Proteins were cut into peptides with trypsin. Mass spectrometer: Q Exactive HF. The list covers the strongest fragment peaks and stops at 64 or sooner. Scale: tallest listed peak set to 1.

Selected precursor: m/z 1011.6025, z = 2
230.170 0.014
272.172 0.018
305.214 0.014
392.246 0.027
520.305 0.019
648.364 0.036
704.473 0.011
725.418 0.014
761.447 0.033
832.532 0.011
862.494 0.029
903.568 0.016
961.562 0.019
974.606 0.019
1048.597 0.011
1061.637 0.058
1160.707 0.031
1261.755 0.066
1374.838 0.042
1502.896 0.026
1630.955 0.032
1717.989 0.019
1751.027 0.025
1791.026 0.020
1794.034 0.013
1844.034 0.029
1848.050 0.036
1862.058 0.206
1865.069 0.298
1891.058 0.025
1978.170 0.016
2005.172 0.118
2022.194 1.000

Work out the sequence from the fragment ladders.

Precursor m/z 1011.6025, charge 2+, neutral mass 2021.190 Da.

y ions, from the C-terminus, starting at water plus a proton (19.018):
y2 272.172: +253.154 = a gap that could be P + R
y3 704.473: +432.301 = K(+304.21)
y4 832.532: +128.059 = Q
y5 903.568: +71.036 = A
y6 974.606: +71.038 = A
y7 1061.637: +87.031 = S
y8 1160.707: +99.070 = V
y9 1261.755: +101.048 = T
y10 1374.838: +113.083 = L/I
y11 1502.896: +128.058 = Q
y12 1630.955: +128.059 = Q
The last y ion falls 391.24 short of MH+, which corresponds to S with the terminal +304.21

Starting from a proton (1.007), the b series reads from the N-terminus:
b1 392.246: +391.239 = S with the terminal +304.21
b2 520.305: +128.059 = Q
b3 648.364: +128.059 = Q
b4 761.447: +113.083 = L/I
b5 862.494: +101.047 = T
b6 961.562: +99.068 = V
b7 1048.597: +87.035 = S
b ion 1751.027: +702.430 = a gap that this step does not resolve
Interval from the last b ion to the full peptide (MH+ less H2O): 253.16 = a gap that could be P + R

Partial sequence: [+304.2071]-SQQLTVSAAQK[+304.2071](253.154 Da). Mass does not tell L from I, so L stands for either.

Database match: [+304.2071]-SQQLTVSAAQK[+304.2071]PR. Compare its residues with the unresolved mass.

Gap 253.154 -> PR (253.154)
Peptide mass: 2021.188 Da (calculated).

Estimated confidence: firm, 99%
Fragment matches: y2 (272.17), whole tag (305.21), b1 (392.25), b2 (520.31), b3 (648.36), y3 (704.47), b4 (761.45), y4 (832.53), b5 (862.49), y5 (903.57), b6 (961.56), y6 (974.61), b7 (1048.60), y7 (1061.64), y8 (1160.71), y9 (1261.76), y10 (1374.84), y11 (1502.90), y12 (1630.96), b11 (1751.03), parent (2022.19)